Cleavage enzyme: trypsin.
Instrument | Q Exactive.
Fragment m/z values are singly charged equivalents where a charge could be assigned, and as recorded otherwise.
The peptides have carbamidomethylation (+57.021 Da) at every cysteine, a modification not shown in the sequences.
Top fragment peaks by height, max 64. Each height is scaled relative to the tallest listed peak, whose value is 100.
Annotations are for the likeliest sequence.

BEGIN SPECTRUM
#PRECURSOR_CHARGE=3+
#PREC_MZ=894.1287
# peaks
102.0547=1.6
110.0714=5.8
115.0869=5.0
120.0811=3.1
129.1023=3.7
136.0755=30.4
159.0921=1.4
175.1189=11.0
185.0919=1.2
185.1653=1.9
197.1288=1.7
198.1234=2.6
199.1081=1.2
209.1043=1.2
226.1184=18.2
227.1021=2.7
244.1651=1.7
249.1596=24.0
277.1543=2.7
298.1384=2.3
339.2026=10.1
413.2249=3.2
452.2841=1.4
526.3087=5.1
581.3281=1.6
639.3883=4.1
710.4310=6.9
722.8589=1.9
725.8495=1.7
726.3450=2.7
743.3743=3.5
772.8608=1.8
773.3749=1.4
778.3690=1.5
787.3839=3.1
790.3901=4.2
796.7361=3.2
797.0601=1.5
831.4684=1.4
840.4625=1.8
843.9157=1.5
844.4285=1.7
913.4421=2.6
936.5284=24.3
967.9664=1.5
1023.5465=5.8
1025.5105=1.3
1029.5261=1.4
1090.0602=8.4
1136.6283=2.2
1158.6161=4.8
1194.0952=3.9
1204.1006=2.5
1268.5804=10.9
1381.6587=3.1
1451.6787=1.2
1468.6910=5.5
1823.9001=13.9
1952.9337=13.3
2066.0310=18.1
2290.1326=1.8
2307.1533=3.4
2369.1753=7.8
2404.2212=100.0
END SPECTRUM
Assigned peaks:
102.0547,E immonium
110.0714,H immonium
136.0755,Y immonium
175.1189,y1
185.0919,int SP
198.1234,int PQ-CO
199.1081,int PE-CO
226.1184,int PQ
227.1021,int PE
249.1596,a2
277.1543,b2
298.1384,int PEA
339.2026,int LPQ
413.2249,y3
452.2841,int LPQL
526.3087,y4
581.3281,int PQLLE
639.3883,y5
710.4310,y6
722.8589,y13++
772.8608,b13++
778.3690,y14-H2O++
787.3839,y14++
840.4625,b7-NH3
843.9157,y15++
936.5284,y8
967.9664,y17-H2O++
1023.5465,y9
1090.0602,y19++
1136.6283,y10
1194.0952,y21-NH3++
1823.9001,y16
1952.9337,y17
2066.0310,y18
2290.1326,y20-NH3
2307.1533,y20
2369.1753,b21
2404.2212,y21
Sequences that fit:
* YLPQLLEHIENGDLSPEAIITHR plus a sodium ion in place of a proton (+21.982 Da), site not determined: fairly high
Observed mass: 2679.364 Da